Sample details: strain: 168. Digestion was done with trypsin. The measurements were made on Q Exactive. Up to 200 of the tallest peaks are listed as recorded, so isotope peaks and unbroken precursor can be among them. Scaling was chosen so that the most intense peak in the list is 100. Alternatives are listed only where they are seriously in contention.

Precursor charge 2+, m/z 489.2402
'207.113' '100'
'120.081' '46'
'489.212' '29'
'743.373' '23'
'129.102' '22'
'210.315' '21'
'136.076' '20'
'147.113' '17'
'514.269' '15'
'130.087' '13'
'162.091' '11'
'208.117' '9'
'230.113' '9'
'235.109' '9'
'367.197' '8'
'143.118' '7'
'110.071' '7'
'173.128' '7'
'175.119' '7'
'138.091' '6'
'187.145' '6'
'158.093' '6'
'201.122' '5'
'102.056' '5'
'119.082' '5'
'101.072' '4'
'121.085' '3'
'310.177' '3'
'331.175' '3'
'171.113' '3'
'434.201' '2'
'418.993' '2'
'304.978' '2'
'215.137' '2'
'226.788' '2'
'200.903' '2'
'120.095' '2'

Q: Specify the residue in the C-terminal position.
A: Lysine (K).

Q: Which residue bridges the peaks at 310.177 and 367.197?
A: The two peaks differ by 57.020; this matches glycine (G), residue mass 57.021.

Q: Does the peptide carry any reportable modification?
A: No modification to report.

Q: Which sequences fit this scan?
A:
  SFTQFGYK [high, 99%]

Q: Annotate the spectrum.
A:
101.072 imm. Q
120.081 imm. F
121.085 imm. F isotope
129.102 y(1)-H2O
130.087 y(1)-NH3
136.076 imm. Y
147.113 y(1)
207.113 a(2)
208.117 a(2) isotope
230.113 int TQ
235.109 b(2)
310.177 y(2)
367.197 y(3)
434.201 int TQFG
514.269 y(4)
743.373 y(6)

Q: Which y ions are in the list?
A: y1, y2, y3, y4 and y6.